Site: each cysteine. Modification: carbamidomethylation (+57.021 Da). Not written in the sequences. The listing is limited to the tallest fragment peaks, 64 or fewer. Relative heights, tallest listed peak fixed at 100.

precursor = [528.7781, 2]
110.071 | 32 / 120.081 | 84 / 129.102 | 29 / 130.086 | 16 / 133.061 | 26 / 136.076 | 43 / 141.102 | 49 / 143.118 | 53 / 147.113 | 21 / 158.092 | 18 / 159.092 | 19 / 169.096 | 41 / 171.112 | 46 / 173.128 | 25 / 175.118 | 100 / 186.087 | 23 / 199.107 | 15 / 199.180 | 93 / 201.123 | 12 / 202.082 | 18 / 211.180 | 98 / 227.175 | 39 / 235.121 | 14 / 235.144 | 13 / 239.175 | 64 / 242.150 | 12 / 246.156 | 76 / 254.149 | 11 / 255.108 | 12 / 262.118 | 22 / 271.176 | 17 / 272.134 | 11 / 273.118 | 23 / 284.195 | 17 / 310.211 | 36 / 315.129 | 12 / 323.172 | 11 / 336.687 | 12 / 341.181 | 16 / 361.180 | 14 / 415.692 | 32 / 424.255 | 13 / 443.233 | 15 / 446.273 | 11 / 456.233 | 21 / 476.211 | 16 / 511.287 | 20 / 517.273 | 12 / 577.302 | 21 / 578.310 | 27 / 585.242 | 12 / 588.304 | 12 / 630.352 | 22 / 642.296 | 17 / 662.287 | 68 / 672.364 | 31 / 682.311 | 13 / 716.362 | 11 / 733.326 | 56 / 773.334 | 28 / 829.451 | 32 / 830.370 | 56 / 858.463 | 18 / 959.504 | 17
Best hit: LLPAWDDAR
Confidence: almost certain
Modifications: none; Formula: C48H73N13O14
Fragment matches:
110.071 | 32 [?] / 120.081 | 84 [?] / 129.102 | 29 [?] / 130.086 | 16 [?] / 133.061 | 26 [?] / 136.076 | 43 [?] / 141.102 | 49 [?] / 143.118 | 53 [?] / 147.113 | 21 [?] / 158.092 | 18 [y(1)-NH3+] / 159.092 | 19 [imm. W] / 169.096 | 41 [?] / 171.112 | 46 [?] / 173.128 | 25 [?] / 175.118 | 100 [y(1)+] / 186.087 | 23 [?] / 199.107 | 15 [?] / 199.180 | 93 [a(2)+] / 201.123 | 12 [?] / 202.082 | 18 [?] / 211.180 | 98 [?] / 227.175 | 39 [b(2)+] / 235.121 | 14 [?] / 235.144 | 13 [?] / 239.175 | 64 [?] / 242.150 | 12 [?] / 246.156 | 76 [y(2)+] / 254.149 | 11 [?] / 255.108 | 12 [?] / 262.118 | 22 [?] / 271.176 | 17 [?] / 272.134 | 11 [?] / 273.118 | 23 [?] / 284.195 | 17 [?] / 310.211 | 36 [?] / 315.129 | 12 [?] / 323.172 | 11 [?] / 336.687 | 12 [?] / 341.181 | 16 [?] / 361.180 | 14 [y(3)+] / 415.692 | 32 [y(7)++] / 424.255 | 13 [?] / 443.233 | 15 [?] / 446.273 | 11 [?] / 456.233 | 21 [?] / 476.211 | 16 [y(4)+] / 511.287 | 20 [?] / 517.273 | 12 [?] / 577.302 | 21 [?] / 578.310 | 27 [?] / 585.242 | 12 [?] / 588.304 | 12 [?] / 630.352 | 22 [?] / 642.296 | 17 [?] / 662.287 | 68 [y(5)+] / 672.364 | 31 [?] / 682.311 | 13 [?] / 716.362 | 11 [?] / 733.326 | 56 [y(6)+] / 773.334 | 28 [?] / 829.451 | 32 [?] / 830.370 | 56 [y(7)+] / 858.463 | 18 [?] / 959.504 | 17 [?]

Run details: The peptides result from digestion with trypsin. Measured on Q Exactive (HCD).